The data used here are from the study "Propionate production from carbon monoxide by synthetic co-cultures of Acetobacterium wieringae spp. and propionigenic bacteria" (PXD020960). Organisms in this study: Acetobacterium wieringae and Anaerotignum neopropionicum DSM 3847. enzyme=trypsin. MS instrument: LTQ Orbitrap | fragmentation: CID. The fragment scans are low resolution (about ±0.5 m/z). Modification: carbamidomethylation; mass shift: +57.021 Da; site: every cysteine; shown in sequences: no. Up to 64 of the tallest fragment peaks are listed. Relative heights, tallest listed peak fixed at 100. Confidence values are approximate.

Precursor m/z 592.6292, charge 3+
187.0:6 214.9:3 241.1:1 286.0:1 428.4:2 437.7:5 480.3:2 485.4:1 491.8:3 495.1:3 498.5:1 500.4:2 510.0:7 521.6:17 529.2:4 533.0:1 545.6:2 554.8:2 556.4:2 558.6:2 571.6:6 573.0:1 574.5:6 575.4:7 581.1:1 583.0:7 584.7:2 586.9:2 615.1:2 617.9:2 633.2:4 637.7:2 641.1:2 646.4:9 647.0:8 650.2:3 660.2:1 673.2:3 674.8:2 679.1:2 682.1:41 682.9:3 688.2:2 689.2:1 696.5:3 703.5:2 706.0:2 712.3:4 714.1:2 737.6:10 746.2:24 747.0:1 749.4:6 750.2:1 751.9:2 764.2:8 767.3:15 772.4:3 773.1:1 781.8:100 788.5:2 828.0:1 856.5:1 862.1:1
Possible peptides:
* DVAQAM(ox)GVDTSRREPK (0.99)
PTMs: oxidation on M6
Formula: C71H122N24O27S
Precursor mass error: +1.4 ppm
Bonds covered: 6 of 15
Measured neutral mass: 1774.866 Da
Fragment matches: y14^3+ (521.6); y4 (529.2); y11^2+ (646.4); y12^2+ (682.1); y13^2+ (746.2); b14^2+ (767.3); y14^2+ (781.8)